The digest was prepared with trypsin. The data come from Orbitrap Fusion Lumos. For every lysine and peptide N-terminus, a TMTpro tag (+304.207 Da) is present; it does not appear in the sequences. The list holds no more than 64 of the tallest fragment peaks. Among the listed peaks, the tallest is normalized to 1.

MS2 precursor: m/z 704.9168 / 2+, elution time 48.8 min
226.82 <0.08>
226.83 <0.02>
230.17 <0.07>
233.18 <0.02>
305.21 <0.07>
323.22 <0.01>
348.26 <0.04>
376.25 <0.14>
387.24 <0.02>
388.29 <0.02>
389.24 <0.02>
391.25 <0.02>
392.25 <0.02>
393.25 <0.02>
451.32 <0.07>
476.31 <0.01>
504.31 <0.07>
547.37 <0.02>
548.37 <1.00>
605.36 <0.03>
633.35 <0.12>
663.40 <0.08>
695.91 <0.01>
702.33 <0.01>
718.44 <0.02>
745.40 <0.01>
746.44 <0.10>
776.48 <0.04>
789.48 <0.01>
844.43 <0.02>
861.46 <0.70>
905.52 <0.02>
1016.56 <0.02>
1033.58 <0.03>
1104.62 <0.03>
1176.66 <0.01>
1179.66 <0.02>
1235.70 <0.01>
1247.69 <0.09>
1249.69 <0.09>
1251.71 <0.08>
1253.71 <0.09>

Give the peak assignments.
305.21	cleaved tag
348.26	a1
376.25	b1
451.32	y1
476.31	a2
504.31	b2
548.37	y2
605.36	a3
633.35	b3
663.40	y3
695.91	parent-H2O++
718.44	a4
746.44	b4
776.48	y4
844.43	b5-NH3
861.46	b5
905.52	y5
1016.56	y6-NH3
1033.58	y6

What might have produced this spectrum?
AQELDPK 0.99

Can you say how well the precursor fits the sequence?
By calculation the m/z is 704.9182, which means an error of -2.0 ppm.